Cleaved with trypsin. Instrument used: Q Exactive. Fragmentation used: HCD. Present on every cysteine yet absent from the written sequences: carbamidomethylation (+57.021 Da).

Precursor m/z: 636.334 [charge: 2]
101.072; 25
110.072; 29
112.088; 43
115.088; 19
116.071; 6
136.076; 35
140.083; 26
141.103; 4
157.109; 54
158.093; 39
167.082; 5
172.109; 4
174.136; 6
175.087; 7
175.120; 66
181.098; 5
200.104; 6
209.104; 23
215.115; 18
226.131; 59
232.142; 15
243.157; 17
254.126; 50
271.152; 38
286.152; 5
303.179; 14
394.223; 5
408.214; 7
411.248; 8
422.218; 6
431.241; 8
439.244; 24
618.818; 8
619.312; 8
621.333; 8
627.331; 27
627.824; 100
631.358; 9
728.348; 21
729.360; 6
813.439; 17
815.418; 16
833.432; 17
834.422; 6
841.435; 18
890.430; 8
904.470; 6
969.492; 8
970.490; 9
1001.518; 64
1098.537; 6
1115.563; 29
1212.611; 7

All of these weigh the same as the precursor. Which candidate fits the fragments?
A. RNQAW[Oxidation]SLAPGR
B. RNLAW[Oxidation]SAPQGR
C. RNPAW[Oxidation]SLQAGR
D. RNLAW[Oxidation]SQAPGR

RNPAW[Oxidation]SLQAGR, listed as C.

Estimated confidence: 90%
Matched peaks: 101.072 -> imm Q, 112.088 -> imm R-NH3, 157.109 -> y1-H2O, 158.093 -> y1-NH3, 172.109 -> int QA-CO, 175.120 -> y1, 200.104 -> int QA, 215.115 -> y2-NH3, 232.142 -> y2, 243.157 -> a2, 254.126 -> b2-NH3, 271.152 -> b2, 286.152 -> y3-NH3, 303.179 -> y3, 408.214 -> y7-H2O^2, 411.248 -> a4, 422.218 -> b4-NH3, 431.241 -> y4, 439.244 -> b4, 627.331 -> precursor-H2O^2, 627.824 -> precursor-NH3^2, 631.358 -> y6, 728.348 -> b6, 813.439 -> a7, 815.418 -> y7-H2O, 833.432 -> y7, 841.435 -> b7, 904.470 -> y8, 969.492 -> b8, 970.490 -> b8+i, 1001.518 -> y9, 1098.537 -> y10-NH3, 1115.563 -> y10